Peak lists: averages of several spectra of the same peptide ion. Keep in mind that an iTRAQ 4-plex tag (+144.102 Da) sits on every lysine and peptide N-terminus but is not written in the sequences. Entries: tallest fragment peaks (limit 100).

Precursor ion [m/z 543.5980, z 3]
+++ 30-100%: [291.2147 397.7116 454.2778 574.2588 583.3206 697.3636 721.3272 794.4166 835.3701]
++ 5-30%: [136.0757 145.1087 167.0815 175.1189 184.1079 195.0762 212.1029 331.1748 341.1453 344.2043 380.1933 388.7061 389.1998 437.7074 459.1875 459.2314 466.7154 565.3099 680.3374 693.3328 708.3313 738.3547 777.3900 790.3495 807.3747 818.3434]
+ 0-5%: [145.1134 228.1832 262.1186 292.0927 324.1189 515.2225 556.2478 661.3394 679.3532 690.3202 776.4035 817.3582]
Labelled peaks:
imm(Y) 136.0757
whole tag 145.1087
NP-28 internal 184.1079
NP internal 212.1029
FN internal 262.1186
y1 291.2147
PNE internal 341.1453
b2 344.2043
y5-18^2+ 388.7061
y5-17^2+ 389.1998
y5^2+ 397.7116
y2 454.2778
b3 459.2314
b4-18 556.2478
y3-18 565.3099
b4 574.2588
y3 583.3206
y4-18 679.3532
y4-17 680.3374
a5 693.3328
y4 697.3636
b5 721.3272
y5-18 776.4035
y5-17 777.3900
y5 794.4166
a6 807.3747
b6-18 817.3582
b6-17 818.3434
b6 835.3701
First choice: AQDDFNPNEYK
Confidence in the match: 99%
Mods: only the fixed ones
Formula: C66[13C]6H105N17[15N]2O24
Calculated mass: 1627.7722 Da
From protein: Serine-repeat antigen protein 6 (SERA6, Q9TY96)
Residues the ladder does not order: A1-Q2

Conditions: The origin of the sample is Plasmodium falciparum. Peptides were fragmented with HCD.